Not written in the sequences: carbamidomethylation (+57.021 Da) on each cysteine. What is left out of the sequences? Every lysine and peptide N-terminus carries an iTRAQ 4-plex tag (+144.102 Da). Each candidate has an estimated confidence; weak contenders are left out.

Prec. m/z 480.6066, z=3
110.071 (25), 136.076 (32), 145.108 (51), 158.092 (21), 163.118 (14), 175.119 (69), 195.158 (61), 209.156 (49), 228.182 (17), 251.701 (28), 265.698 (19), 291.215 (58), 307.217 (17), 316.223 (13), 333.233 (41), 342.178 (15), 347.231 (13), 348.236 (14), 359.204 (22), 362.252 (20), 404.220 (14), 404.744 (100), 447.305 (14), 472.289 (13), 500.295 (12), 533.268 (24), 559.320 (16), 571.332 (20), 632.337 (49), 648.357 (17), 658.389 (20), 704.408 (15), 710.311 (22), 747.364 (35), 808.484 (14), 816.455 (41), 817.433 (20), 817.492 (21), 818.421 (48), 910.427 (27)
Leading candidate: KIYDVEQTR (99%)
Calculated monoisotopic mass: 1438.8024 Da
Error: -3.0 ppm
Intensity explained: 44%
Bonds covered: 6 of 8
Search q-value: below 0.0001
Source protein: Ras GTPase-activating-like protein IQGAP2 (Iqgap2, Q3UQ44)
Protein's organism: Mus musculus
Measured neutral mass: 1438.798 Da
Stretches of unproven order: E6-T8
Annotated peaks:
Imm-Y: 136.08
cleaved tag: 145.11
y1-NH3: 158.09
y1: 175.12
b1^2+: 209.16
b2^2+: 265.70
b3^2+: 347.23
b4^2+: 404.74
y4: 533.27
y5: 632.34
y6: 747.36
b4: 808.48
y7: 910.43

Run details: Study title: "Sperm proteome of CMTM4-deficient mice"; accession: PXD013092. Derived from Mus musculus. The sample: material: sperm; itraq mix: Cmtm4 knockout and wild type. Digestion was done with trypsin. Spectra were acquired on Q Exactive.